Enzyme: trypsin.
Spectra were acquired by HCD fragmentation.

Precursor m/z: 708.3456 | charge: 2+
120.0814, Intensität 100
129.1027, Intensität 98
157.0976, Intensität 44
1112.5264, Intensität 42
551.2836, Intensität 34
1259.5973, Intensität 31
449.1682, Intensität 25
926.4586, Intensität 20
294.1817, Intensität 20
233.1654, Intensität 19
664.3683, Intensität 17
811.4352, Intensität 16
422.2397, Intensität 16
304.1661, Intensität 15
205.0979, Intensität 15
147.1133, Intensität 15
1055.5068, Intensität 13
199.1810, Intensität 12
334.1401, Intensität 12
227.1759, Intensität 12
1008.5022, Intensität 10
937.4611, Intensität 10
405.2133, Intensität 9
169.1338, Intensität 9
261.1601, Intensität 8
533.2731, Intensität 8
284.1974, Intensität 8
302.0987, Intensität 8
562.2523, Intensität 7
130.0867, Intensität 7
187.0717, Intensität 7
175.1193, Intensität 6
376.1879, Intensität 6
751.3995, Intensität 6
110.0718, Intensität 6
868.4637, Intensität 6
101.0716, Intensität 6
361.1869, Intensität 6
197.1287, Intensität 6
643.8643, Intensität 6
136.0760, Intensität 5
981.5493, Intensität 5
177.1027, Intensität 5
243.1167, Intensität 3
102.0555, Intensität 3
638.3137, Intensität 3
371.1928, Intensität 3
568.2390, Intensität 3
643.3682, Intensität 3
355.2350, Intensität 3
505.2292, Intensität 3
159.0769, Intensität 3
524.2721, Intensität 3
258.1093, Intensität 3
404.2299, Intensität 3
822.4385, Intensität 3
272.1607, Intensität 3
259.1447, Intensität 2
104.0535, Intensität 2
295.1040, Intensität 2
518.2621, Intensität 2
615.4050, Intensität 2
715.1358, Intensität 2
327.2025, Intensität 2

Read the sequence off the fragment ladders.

The precursor at m/z 708.3456, charge 2+, has a neutral mass of 1414.677 Da.

y ions, from the C-terminus, starting at water plus a proton (19.018):
y1 147.1133: +128.0955 = K
y2 294.1817: +147.0684 = F
y3 422.2397: +128.0580 = Q
y4 551.2836: +129.0439 = E
y5 664.3683: +113.0847 = L/I
y6 811.4352: +147.0669 = F
y7 926.4586: +115.0234 = D
y8 1055.5068: +129.0482 = E
y9 1112.5264: +57.0196 = G
y10 1259.5973: +147.0709 = F
Remainder from the last y ion to MH+: 156.09 = possibly R, or G + V

b ions read from the N-terminal end; the starting point is a proton (1.007):
b 157.0976: +156.0903 = possibly R, or G + V
b 304.1661: +147.0685 = F
b 361.1869: +57.0208 = G

That gives <gap 156.0903>FGEDFLEQFK; these steps do not settle the rest. Any L could be I.

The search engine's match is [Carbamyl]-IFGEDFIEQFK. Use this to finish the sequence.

The gap of 156.0903 is [Carbamyl]-I, calculated 156.090.
Calculated mass 1414.677 Da; observed 1414.677 Da.

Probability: 99%
Annotated peaks:
immonium Q	101.0716
immonium E	102.0555
immonium F	120.0814
a1	129.1027
y1-17	130.0867
y1	147.1133
b1	157.0976
GE-28 internal	159.0769
FG-28 internal	177.1027
GE internal	187.0717
FG internal	205.0979
FI-28 internal	233.1654
EQ internal	258.1093
FI internal	261.1601
y2	294.1817
GED internal	302.0987
b2	304.1661
FGE internal	334.1401
b3	361.1869
IEQ internal	371.1928
DFI internal	376.1879
y3-18	404.2299
y3-17	405.2133
y3	422.2397
FGED internal	449.1682
EDFI internal	505.2292
FIEQ internal	518.2621
y4-18	533.2731
y4	551.2836
y5	664.3683
y6	811.4352
y7	926.4586
y8	1055.5068
y9	1112.5264
y10	1259.5973